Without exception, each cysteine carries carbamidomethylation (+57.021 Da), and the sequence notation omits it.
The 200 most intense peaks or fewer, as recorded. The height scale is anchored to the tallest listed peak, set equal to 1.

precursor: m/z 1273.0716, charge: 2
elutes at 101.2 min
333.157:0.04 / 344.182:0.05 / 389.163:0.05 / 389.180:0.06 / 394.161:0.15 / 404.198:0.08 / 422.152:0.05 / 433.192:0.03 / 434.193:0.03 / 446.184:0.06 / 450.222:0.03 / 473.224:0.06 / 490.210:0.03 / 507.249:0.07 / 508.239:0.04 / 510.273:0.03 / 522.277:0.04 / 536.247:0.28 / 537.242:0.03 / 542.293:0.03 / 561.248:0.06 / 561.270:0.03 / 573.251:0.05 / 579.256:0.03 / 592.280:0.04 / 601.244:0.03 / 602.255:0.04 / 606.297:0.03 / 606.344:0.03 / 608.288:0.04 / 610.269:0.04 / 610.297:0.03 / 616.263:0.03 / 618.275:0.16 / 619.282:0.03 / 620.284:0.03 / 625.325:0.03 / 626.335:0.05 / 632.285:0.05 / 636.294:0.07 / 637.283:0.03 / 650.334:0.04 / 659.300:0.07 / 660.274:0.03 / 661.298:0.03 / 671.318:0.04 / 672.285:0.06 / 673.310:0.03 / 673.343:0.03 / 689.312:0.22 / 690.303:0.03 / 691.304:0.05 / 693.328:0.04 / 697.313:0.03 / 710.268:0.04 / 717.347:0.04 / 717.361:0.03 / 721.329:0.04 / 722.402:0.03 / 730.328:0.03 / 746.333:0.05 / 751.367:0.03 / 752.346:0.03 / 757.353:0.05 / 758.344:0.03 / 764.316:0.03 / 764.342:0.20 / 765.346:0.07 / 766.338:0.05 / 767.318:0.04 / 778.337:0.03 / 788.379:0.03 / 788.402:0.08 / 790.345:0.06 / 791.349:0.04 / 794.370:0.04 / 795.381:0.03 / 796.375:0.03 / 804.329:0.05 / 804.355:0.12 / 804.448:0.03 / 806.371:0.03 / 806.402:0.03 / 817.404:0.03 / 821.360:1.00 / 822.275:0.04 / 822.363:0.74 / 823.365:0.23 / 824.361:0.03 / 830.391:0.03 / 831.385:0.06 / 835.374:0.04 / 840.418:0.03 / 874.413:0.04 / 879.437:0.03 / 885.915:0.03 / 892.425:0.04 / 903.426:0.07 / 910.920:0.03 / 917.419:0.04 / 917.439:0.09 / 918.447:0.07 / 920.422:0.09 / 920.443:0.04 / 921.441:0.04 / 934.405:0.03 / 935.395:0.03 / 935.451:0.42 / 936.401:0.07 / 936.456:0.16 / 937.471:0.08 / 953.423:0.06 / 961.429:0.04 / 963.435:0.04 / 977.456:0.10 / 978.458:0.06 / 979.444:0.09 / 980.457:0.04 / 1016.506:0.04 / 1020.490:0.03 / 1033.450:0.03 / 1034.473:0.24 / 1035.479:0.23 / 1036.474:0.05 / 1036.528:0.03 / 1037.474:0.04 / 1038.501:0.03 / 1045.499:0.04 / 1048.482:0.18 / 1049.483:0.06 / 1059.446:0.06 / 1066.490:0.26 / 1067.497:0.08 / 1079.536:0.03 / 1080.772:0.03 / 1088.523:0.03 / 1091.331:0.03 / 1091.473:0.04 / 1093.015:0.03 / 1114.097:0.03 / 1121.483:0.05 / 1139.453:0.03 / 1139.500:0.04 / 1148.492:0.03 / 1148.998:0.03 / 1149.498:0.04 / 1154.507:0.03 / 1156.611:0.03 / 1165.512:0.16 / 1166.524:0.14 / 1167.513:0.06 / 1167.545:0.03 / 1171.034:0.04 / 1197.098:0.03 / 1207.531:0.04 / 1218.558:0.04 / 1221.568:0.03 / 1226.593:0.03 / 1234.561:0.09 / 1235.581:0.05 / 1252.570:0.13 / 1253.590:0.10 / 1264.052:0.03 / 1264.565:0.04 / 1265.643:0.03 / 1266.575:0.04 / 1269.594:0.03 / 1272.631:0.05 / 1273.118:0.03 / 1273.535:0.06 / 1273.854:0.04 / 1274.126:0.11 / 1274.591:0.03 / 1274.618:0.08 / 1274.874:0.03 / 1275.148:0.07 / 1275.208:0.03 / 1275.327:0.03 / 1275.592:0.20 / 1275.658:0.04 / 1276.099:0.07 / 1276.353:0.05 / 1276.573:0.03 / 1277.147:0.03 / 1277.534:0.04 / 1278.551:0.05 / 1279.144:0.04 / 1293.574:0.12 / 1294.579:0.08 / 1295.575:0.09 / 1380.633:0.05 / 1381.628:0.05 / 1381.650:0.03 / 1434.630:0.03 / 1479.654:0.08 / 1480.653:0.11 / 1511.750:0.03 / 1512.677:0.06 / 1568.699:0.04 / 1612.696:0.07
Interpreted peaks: 333.157 (internal FGQ), 344.182 (internal ETL), 389.180 (y4), 394.161 (b3), 433.192 (internal GPMF), 446.184 (internal MWQ), 473.224 (internal ETLE), 507.249 (b4), 536.247 (y5), 561.248 (internal PMFGQ), 618.275 (b5-H2O), 619.282 (b5-H2O isotope), 632.285 (internal PMFGQA), 636.294 (b5), 764.342 (y7), 765.346 (y7 isotope), 804.329 (y8-NH3), 804.355 (b6-H2O), 821.360 (y8), 822.363 (y8 isotope), 823.365 (y8 2nd isotope), 917.439 (b7-H2O), 918.447 (b7-H2O isotope), 920.422 (y9), 935.451 (b7), 936.456 (b7 isotope), 977.456 (y10), 978.458 (y10 isotope), 1034.473 (y11), 1035.479 (y11 isotope), 1036.474 (y11 2nd isotope), 1037.474 (y11 3rd isotope), 1038.501 (a8), 1048.482 (b8-H2O), 1049.483 (b8-H2O isotope), 1066.490 (b8), 1067.497 (b8 isotope), 1148.492 (y12-NH3), 1149.498 (y12-NH3 isotope), 1165.512 (y12), 1166.524 (y12 isotope), 1234.561 (b9-H2O), 1252.570 (b9), 1264.052 (prec-H2O++), 1293.574 (y13), 1294.579 (y13 isotope), 1295.575 (y13 2nd isotope), 1380.633 (b10), 1381.628 (b10 isotope), 1479.654 (y14), 1480.653 (y14 isotope), 1568.699 (b12)
Peptide matches:
  YETLEWLMWQMGGVGPMFGQAN	very likely, 85%
  YETIEWLMWQMGGVGPMFGQAN	long shot, 15%
PTMs: none; Elemental formula: C116H165N27O32S3; Mass error: +0.4 ppm; Bonds covered: 14 of 21; Observed mass: 2544.129 Da; Stretches of unproven order: Y1-T3, W6-L7, P16-M17, G19-N22

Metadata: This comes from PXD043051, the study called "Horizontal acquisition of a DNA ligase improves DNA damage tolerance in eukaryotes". Organism(s): Adineta vaga. Sample details: material: whole animal soluble protein extract. The proteins underwent trypsin digestion. The instrument was timsTOF Pro.